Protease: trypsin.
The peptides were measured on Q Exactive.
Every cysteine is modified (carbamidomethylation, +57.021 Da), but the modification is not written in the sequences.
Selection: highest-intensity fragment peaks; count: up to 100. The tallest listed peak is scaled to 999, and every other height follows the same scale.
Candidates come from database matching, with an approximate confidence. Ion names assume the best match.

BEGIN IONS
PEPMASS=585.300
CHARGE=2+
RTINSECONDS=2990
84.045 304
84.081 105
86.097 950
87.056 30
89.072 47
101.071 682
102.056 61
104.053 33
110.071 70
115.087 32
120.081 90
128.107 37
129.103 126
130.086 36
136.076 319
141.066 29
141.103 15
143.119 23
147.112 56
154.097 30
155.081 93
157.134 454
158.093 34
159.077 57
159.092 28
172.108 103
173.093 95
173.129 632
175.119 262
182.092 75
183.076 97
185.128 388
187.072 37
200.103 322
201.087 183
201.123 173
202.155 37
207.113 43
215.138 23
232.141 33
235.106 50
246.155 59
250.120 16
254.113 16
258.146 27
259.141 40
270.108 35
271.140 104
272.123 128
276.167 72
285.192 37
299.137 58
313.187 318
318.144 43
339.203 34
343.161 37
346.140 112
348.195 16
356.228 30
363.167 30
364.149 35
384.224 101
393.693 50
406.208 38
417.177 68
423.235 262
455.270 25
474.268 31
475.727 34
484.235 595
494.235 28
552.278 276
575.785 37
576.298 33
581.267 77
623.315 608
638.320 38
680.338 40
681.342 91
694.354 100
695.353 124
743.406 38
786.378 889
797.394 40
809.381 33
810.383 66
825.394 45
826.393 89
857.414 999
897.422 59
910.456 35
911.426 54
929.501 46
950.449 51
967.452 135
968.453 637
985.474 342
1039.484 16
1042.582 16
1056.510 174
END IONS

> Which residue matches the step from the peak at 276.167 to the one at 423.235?
Peak-to-peak difference 147.068; matches phenylalanine (F), residue mass 147.068.

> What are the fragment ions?
175.119 y1 +R
276.167 y2 +T
423.235 y3 +F
552.278 y4 +E
623.315 y5 +A
786.378 y6 +Y
393.693 y6(2+)
857.414 y7 +A
985.474 y8 +Q
1056.510 y9 +A
185.128 b2 +LA
313.187 b3 +Q
384.224 b4 +A
158.093 y1-NH3
259.141 y2-NH3
406.208 y3-NH3
968.453 y8-NH3
484.235 y8-H2O(2+)
1039.484 y9-NH3
157.134 a2
285.192 a3
356.228 a4
576.298 p-H2O(2+)
172.108 internal AQ-CO
173.093 internal AE-CO
183.076 internal AE-H2O
200.103 internal AQ
201.087 internal AE
207.113 internal AY-CO
235.106 internal AY
271.140 internal AQA
346.140 internal YAE-H2O
363.167 internal QAY
364.149 internal YAE
84.045 imm E-H2O
86.097 imm L/I
101.071 imm Q
102.056 imm E
120.081 imm F
136.076 imm Y

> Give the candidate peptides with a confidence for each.
#1 LAQAYAEFTR (0.99)
Likely also present: SIGTEVSFGDR (2+, m/z 584.28): b2 201.123, b3 258.146, y4 494.235, y5 581.267, y6 680.338, y7 809.381, y9 967.452